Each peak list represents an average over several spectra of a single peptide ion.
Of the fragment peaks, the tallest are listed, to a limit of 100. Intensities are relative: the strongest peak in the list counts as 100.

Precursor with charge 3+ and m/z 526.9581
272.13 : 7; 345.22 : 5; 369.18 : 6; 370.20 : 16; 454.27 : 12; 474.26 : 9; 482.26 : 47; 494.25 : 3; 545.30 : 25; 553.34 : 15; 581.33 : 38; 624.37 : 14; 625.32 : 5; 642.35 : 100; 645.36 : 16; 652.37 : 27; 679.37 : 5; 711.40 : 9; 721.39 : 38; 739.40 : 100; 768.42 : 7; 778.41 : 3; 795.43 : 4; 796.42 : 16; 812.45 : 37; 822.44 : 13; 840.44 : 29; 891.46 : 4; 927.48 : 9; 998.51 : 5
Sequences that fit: {"RDPLVASTPPAEVAR": 0.99}
Molecular formula: C68H115N21O22
Calculated monoisotopic mass: 1577.8526 Da
Bonds covered: 11 of 14
Fragment matches: [(272.13, "b2"), (345.22, "y3"), (369.18, "b3"), (370.20, "b7^2"), (454.27, "a4"), (474.26, "y4"), (482.26, "b4"), (494.25, "internal PPAEV"), (545.30, "y5"), (553.34, "a5"), (581.33, "b5"), (624.37, "a6"), (625.32, "y6-17"), (642.35, "y6"), (645.36, "y13-18^2"), (652.37, "b6"), (711.40, "a7"), (721.39, "b7-18"), (739.40, "b7"), (812.45, "a8"), (822.44, "b8-18"), (840.44, "b8"), (927.48, "y9"), (998.51, "y10")]

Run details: The sample was taken from Zea mays. Ion dissociation was performed by CID.